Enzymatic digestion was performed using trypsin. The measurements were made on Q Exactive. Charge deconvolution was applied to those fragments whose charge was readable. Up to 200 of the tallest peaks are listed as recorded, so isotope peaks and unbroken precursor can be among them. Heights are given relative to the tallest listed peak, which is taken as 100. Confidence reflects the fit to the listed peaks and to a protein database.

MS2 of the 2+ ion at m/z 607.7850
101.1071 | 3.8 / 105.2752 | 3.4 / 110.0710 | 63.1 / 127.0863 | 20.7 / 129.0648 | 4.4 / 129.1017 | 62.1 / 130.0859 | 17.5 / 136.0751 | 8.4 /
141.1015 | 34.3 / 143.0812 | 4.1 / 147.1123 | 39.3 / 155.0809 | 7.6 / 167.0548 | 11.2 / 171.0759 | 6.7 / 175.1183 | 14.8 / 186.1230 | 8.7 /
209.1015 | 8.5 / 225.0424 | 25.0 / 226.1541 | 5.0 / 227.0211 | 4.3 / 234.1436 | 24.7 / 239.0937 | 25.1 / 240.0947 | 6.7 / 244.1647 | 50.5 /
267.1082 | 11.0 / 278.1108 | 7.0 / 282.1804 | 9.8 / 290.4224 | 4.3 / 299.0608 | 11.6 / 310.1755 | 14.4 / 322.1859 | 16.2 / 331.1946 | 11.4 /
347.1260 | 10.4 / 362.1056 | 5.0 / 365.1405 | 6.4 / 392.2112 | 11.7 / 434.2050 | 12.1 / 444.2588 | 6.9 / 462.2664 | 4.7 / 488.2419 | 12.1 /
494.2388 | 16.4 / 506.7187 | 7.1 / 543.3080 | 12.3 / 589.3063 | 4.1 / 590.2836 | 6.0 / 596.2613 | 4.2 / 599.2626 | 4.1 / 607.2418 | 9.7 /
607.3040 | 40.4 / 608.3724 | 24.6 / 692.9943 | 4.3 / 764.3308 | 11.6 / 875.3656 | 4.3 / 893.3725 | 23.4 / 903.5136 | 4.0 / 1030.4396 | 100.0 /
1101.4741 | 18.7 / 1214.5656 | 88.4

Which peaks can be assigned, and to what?
101.1071 is imm(K); 110.0710 is imm(H); 129.1017 is y1-H2O; 130.0859 is y1-NH3; 147.1123 is y1; 234.1436 is y2; 322.1859 is b3; 392.2112 is y4; 506.7187 is y9-H2O^2+; 599.2626 is prec-NH3^2+; 764.3308 is y7; 875.3656 is y8-H2O; 893.3725 is y8; 1030.4396 is y9; 1101.4741 is y10; 1214.5656 is prec

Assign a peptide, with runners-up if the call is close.
LAHEQDESASK
Estimated confidence: 0.99
Runners-up: none

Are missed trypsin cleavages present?
Count: 0.

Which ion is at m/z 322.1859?
The peak at m/z 322.1859 is the ion b3, which here means the first 3 residues (LAH), charge 1+.

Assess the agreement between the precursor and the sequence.
The theoretical value, m/z 607.7860, yields a relative error of -1.7 ppm.

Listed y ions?
y1, y2, y4, y7, y8, y9 and y10.